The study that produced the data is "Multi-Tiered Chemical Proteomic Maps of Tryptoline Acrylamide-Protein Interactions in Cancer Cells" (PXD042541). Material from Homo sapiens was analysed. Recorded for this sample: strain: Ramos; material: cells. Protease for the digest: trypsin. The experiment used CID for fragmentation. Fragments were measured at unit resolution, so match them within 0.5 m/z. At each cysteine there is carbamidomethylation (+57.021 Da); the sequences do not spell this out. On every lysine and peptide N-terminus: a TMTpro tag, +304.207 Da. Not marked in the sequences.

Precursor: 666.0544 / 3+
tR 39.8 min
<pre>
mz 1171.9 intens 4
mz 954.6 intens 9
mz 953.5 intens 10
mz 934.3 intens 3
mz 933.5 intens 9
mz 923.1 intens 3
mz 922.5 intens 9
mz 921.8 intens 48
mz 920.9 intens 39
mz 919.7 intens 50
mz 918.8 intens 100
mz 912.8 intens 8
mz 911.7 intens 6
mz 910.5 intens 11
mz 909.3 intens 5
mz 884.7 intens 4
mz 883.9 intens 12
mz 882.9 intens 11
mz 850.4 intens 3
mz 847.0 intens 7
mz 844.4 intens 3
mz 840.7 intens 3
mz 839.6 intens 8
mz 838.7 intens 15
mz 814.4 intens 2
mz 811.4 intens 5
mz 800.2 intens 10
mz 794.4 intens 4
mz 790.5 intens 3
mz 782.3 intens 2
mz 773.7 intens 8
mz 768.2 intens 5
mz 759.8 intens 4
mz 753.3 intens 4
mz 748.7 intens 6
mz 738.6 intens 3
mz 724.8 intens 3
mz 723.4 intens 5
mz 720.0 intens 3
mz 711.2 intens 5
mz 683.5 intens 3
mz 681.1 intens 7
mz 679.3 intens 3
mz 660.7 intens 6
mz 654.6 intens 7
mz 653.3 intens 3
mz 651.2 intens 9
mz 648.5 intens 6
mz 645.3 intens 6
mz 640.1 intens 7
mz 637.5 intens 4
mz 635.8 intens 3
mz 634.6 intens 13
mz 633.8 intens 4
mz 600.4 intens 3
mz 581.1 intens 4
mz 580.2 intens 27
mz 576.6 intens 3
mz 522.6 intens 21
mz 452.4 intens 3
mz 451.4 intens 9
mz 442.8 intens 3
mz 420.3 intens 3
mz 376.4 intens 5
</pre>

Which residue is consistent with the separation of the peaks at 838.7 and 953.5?
The distance between the peaks is 114.8, which fits the residue mass of aspartate (D), 115.0.

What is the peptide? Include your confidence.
{"ATVFDDCKK": "high, 99%"}

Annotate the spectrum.
b1 = 376.4, y1 = 451.4, y1 isotope = 452.4, y3++ = 522.6, b3 = 576.6, y4++ = 580.2, y5++ = 637.5, y6++ = 711.2, b8++ = 773.7, b5 = 838.7, b5 isotope = 839.6, y2 = 883.9, b6 = 953.5